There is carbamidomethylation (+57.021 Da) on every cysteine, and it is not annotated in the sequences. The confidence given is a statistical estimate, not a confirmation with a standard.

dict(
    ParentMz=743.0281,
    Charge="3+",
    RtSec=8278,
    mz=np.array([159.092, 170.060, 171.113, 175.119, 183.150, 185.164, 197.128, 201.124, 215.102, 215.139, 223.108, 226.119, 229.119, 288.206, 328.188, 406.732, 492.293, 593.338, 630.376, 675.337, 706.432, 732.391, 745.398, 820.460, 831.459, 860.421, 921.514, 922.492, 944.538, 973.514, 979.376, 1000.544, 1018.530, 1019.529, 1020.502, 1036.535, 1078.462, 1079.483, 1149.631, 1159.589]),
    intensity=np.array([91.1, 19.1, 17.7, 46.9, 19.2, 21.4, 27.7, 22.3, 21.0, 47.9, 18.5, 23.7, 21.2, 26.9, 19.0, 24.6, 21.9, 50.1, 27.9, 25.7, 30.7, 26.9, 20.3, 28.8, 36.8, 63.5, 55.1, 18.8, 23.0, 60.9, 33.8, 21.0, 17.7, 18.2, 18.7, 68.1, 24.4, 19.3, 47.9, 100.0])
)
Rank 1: M(ox)KDEDWSAVIDTNLTAVFR [secure, 99%]
Modified residues: oxidation on M1
Chemical formula: C97H151N25O33S
Intensity explained: 52%
Bonds covered: 9 of 18
Species: Cupriavidus metallidurans
Measured neutral mass: 2226.062 Da
Order taken from the database: M1-A8, A16-F18
Annotated peaks: 175.119 (y1), 492.293 (y4), 593.338 (y5), 706.432 (y6), 820.460 (y7), 921.514 (y8), 1036.535 (y9), 1149.631 (y10), 979.376 (b8), 1078.462 (b9), 1018.530 (y9-H2O), 1019.529 (y9-NH3), 171.113 (internal-AV), 197.128 (internal-LT-H2O), 201.124 (internal-ID-CO), 215.139 (internal-LT), 229.119 (internal-ID), 328.188 (internal-VID), 159.092 (imm. W)

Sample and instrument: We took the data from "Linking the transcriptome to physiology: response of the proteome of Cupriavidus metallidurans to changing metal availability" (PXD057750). The material is from Cupriavidus metallidurans CH34. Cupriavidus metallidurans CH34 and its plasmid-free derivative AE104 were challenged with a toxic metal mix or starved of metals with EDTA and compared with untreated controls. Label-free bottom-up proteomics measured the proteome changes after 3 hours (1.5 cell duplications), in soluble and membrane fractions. Experimental condition: medium: Tris-buffered mineral salt medium with sodium gluconate. The digesting enzyme was trypsin. Fragmentation by HCD; spectra measured on Orbitrap Exploris 480.